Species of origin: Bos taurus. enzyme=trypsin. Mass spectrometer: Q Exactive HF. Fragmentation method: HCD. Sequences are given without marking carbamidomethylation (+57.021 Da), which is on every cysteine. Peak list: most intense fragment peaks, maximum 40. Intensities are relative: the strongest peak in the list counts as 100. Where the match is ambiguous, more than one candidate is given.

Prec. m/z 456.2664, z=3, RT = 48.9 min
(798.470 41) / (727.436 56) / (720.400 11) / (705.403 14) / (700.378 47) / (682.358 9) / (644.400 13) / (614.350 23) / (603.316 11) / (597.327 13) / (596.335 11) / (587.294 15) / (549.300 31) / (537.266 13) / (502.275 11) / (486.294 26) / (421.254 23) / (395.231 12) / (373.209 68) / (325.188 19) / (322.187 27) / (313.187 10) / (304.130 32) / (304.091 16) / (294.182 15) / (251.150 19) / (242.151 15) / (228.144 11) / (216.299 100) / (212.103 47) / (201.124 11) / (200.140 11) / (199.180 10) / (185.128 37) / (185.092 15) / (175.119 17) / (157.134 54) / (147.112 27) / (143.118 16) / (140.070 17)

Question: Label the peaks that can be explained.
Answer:
| m/z | ion |
|---|---|
| 147.11 | y(1) |
| 294.18 | y(2) |
| 395.23 | y(3) |
| 549.30 | y(5) |
| 251.15 | b(2) |
| 322.19 | b(3) |
| 421.25 | b(4) |
| 705.40 | b(7) |

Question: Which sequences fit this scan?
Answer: LHAVVQGLGPTFK
Match probability: 0.99

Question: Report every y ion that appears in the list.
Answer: y1, y2, y3 and y5.